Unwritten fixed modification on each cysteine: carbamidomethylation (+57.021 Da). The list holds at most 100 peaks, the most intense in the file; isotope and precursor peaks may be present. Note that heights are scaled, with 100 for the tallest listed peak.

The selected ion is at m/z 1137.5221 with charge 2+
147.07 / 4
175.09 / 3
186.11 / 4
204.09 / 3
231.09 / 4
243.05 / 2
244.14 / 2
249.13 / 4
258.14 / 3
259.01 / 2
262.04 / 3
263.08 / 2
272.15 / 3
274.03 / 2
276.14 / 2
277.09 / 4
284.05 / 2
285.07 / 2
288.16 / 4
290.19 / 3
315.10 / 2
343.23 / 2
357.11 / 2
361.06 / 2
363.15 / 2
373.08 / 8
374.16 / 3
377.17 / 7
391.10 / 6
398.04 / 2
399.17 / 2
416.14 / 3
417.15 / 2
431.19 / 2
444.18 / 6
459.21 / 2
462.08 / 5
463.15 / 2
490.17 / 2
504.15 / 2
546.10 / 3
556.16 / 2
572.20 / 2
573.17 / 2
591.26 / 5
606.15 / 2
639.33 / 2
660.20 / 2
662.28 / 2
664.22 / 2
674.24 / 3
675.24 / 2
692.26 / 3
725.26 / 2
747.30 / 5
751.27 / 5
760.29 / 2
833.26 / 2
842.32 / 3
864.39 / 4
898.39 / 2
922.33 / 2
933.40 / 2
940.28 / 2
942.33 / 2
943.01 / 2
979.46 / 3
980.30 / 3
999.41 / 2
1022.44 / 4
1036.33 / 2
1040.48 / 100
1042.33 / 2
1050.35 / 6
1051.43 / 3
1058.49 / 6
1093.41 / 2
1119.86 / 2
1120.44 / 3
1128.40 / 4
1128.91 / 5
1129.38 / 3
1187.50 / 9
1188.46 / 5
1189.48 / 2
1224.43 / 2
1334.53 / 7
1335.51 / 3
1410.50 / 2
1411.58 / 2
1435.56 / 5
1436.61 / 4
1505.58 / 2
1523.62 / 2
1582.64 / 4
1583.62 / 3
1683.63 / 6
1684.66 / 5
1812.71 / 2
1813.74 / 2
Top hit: EFNAETFTFHADICTLSE[Methyl]K
How sure: 85%
Precursor mass error: -0.6 ppm
Explained intensity: 36%
Cleavages seen: 15 of 18
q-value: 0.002
Source protein: Albumin (ALB, P02768)
Protein's organism: Homo sapiens
Precursor neutral mass: 2273.030 Da
Assignments: y1 = 147.07 | a2 = 249.13 | y2-H2O = 272.15 | b2 = 277.09 | y2 = 290.19 | a3 = 363.15 | b3-H2O = 373.08 | y3 = 377.17 | b3 = 391.10 | b4-H2O = 444.18 | b4 = 462.08 | b4 isotope = 463.15 | y4 = 490.17 | b6-H2O = 674.24 | b6 = 692.26 | y6 = 751.27 | y7 = 864.39 | y8 = 979.46 | y17++ = 999.41 | y9 = 1050.35 | y9 isotope = 1051.43 | parent-H2O++ = 1128.40 | y10 = 1187.50 | y10 isotope = 1188.46 | b10 = 1224.43 | y11 = 1334.53 | y11 isotope = 1335.51 | b12 = 1410.50 | b12 isotope = 1411.58 | y12 = 1435.56 | y12 isotope = 1436.61 | b13 = 1523.62 | y13 = 1582.64 | y13 isotope = 1583.62 | y15 = 1812.71 | y15 isotope = 1813.74

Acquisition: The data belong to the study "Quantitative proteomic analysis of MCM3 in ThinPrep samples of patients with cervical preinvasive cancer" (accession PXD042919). Organism: Homo sapiens. For digestion, trypsin was used. The fragment scans are low resolution (about ±0.5 m/z).